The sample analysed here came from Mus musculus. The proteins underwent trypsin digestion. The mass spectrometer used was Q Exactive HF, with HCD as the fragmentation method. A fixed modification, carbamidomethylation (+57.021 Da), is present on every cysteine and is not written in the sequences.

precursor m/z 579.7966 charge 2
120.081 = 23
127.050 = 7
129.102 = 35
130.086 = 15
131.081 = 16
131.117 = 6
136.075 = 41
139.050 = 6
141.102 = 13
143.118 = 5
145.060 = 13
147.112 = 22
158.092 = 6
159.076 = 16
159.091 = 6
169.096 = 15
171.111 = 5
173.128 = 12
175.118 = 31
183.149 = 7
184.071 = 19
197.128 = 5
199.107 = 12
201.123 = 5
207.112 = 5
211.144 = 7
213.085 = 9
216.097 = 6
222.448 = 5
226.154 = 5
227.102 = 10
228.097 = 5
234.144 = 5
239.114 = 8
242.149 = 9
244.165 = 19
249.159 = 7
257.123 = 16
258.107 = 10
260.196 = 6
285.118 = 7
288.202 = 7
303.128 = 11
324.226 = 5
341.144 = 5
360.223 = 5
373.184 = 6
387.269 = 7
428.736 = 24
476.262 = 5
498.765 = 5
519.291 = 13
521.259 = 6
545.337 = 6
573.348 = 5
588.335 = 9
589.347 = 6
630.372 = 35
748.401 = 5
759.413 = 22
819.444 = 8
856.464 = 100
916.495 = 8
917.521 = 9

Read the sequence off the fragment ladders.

The precursor ion at m/z 579.7966 carries charge 2+, so its neutral mass is 1157.579 Da.

y series, C-terminal end first, starting from the mass of water plus a proton (19.018):
y1 175.118: +156.100 = R
y2 288.202: +113.084 = L/I
y3 387.269: +99.067 = V
y4 573.348: +186.079 = W
y5 630.372: +57.024 = G
y6 759.413: +129.041 = E
y7 856.464: +97.051 = P
Remaining mass between the last y ion and MH+: 302.12 = an unresolved gap

b series from the N-terminal end, starting value H+ (1.007):
b2 145.060: +144.053 = possibly G + S
b4 303.128: +158.068 = possibly A + S, or G + T

From these steps alone: {144.053}{158.068}PEGWVLR. L stands for leucine or isoleucine, which have the same mass.

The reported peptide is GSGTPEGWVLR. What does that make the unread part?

- GS: calculated 144.053, observed 144.053
- GT: calculated 158.069, observed 158.068
Total: 1157.583 Da calculated, 1157.579 Da from the precursor.

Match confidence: high
Marked peaks: 856.464 y7; 630.372 y5; 175.118 y1; 428.736 y7^2; 759.413 y6; 184.071 b3-H2O; 145.060 b2; 303.128 b4; 285.118 b4-H2O; 127.050 b2-H2O; 387.269 y3; 288.202 y2; 158.092 y1-NH3; 159.091 immonium W; 498.765 y9-H2O^2; 573.348 y4